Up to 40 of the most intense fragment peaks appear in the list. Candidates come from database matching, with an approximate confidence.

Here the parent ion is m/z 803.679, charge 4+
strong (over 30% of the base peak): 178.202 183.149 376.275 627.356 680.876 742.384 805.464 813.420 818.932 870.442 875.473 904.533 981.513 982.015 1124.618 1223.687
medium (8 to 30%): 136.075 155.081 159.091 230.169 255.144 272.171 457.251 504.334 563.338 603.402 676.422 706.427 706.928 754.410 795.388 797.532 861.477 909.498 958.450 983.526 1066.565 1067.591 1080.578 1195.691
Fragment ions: 272.17 (y2), 457.25 (y4), 627.36 (y6), 742.38 (y7), 813.42 (y8), 870.44 (y9), 983.53 (y10), 1080.58 (y11), 563.34 (b3), 676.42 (b4), 805.46 (b5), 904.53 (b6), 1067.59 (b7), 1124.62 (b8), 1223.69 (b9), 680.88 (b10 2+), 754.41 (b11 2+), 818.93 (b12 2+), 875.47 (b13 2+), 981.51 (b15 2+), 1066.57 (b17 2+), 255.14 (y2-NH3), 1195.69 (a9), 155.08 (internal GP), 136.08 (Y immonium), 230.17 (tag ion), 982.02 (b15 2+ iso1)
Top candidate: (tmt)-GYILEVYGVHFELPDLGPIGAN(deam)GLANPR
Estimated confidence: confident, 99%
Runners-up: none found
Modifications: a TMT 6/10/11-plex tag on the N-terminus and deamidation on N22
Chemical formula: C146[13C]4H228N35[15N]O42
Calculated monoisotopic mass: 3210.6916 Da
Bonds covered: 20 of 27
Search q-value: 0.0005
Protein: Homogentisate 1,2-dioxygenase (Hgd, O09173)
Observed mass: 3210.687 Da
Stretches of unproven order: G1-I3, P14-D15, L16-G17, G23-L24, A25-N26, P27-R28

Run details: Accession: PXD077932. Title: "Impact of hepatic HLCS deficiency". Taxonomy: Mus musculus. Conditions of this sample: run type: fraction series; material: liver; genotype: Hlcs floxed; time: 24 h fasted; tmt mix: eGFP-injected control and iCre-injected Hlcs liver knockout; fraction: 11. Digestion enzyme: trypsin. The fragmentation method was HCD, and the measurements were made on Orbitrap Fusion Lumos.